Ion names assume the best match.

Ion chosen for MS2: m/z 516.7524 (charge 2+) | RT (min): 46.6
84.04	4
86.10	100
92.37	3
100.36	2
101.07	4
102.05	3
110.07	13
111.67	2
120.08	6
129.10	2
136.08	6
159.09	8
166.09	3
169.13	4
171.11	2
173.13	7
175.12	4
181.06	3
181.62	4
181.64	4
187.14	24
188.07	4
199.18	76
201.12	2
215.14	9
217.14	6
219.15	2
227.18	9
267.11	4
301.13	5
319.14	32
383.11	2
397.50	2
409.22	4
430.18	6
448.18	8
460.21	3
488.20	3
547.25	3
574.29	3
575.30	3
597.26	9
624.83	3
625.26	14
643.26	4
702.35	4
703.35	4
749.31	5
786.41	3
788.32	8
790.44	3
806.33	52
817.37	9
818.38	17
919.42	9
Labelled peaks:
  84.04 imm(E-H2O)
  86.10 imm(L/I)
  102.05 imm(E)
  110.07 imm(H)
  136.08 imm(Y)
  171.11 int IG
  199.18 a(2)
  227.18 b(2)
  267.11 int EH
  301.13 y(2)-H2O
  319.14 y(2)
  430.18 y(3)-H2O
  448.18 y(3)
  460.21 y(8)^2
  547.25 y(4)
  749.31 y(6)
  788.32 y(7)-H2O
  806.33 y(7)
  919.42 y(8)
What it could be:
1) LIGSDVEHY [secure]
Modifications: none; Calculated mass: 1031.4924 Da; Mass error: -2.1 ppm; Explained intensity: 64%; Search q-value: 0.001; Termini: one end was not made by the enzyme; Order taken from the database: S4-D5, H8-Y9

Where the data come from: This one is from Arabidopsis thaliana. Recorded for this sample: genotype: DCS2 overexpression (YFP tag); treatment: immunoprecipitation bait DCS2 (YFP tag). Enzyme: trypsin. These are HCD spectra acquired on Orbitrap Fusion.